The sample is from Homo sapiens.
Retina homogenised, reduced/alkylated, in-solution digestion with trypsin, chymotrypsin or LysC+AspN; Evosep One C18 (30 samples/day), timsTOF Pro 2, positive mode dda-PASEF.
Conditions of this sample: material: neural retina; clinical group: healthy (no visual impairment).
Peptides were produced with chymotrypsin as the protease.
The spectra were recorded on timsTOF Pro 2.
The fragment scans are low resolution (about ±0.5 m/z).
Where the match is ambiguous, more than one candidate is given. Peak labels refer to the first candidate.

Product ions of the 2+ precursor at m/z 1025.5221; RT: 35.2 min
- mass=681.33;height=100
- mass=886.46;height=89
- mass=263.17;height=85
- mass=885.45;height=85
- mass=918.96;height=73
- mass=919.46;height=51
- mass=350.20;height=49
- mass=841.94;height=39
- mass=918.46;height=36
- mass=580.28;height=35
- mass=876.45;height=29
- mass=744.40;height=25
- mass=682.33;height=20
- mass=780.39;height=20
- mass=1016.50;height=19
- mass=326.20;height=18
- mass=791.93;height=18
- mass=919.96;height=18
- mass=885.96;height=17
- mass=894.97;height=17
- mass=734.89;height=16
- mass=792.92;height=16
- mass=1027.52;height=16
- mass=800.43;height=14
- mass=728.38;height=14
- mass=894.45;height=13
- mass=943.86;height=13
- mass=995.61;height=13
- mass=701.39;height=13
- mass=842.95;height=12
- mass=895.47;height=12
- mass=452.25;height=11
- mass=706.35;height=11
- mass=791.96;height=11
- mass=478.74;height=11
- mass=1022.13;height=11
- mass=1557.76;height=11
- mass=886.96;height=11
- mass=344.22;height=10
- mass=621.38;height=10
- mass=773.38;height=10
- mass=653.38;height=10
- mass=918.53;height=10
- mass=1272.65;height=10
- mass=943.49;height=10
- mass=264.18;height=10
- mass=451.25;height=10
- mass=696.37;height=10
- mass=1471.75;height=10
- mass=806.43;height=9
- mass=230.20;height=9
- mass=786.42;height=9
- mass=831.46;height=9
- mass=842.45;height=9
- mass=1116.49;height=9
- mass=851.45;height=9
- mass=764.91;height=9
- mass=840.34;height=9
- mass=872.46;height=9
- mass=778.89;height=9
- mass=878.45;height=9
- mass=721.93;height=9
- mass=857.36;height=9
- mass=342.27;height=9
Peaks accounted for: 263.17: y(2) +PF | 350.20: y(3) +S | 451.25: y(4) +T | 580.28: y(5) +E | 681.33: y(6) +T | 780.39: y(7) +V | 706.35: y(12)^2 | 918.46: y(16)^2 | 786.42: b(7) | 800.43: b(14)^2 | 894.45: b(16)^2 +TS | 876.45: y(8)-17 | 621.38: b(6)-18 | 886.46: a(8) | 1016.50: prec-18^2 | 682.33: y(6) isotope
Likeliest peptide: TLPLDVM(+15.99)KNEIVTETSPF
Confidence: 0.99
Elemental formula: C91H148N20O31S | Explained intensity: 42% | Cleavages seen: 9 of 17 | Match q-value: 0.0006 | Protein: Microtubule-associated protein 2 (MAP2, P11137) | Taxon: Homo sapiens | Measured neutral mass: 2049.030 Da